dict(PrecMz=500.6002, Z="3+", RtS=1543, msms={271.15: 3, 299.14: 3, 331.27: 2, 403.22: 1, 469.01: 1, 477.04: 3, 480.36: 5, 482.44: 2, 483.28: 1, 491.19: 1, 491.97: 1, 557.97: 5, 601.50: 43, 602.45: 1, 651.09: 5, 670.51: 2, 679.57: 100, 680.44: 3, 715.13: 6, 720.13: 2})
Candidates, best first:
* AAGVSSVEVERPGNK: 90%
Modifications: none
Elemental formula: C62H106N20O23
Precursor error: +3.2 ppm
Bond coverage: 5 of 14
Residues whose order the peaks leave open: S6-K15
Annotation:
557.97,y10^2
601.50,y11^2
651.09,y12^2
679.57,y13^2
715.13,y14^2
477.04,y14^3
299.14,b4
670.51,y13-H2O^2
271.15,a4

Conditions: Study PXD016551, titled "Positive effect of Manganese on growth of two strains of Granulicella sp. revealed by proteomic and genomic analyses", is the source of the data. The sample derives from Granulicella sp. Sample details: strain: WH15; genome: CP042596; material: cells (cytosolic protein extract); time: day 4 of growth; medium: PSYL5 medium. The sample was digested using trypsin. Mass spectrometer: LTQ Orbitrap Velos. Fragmentation method: CID. Low-resolution MS/MS; allow 0.5 m/z on fragment masses.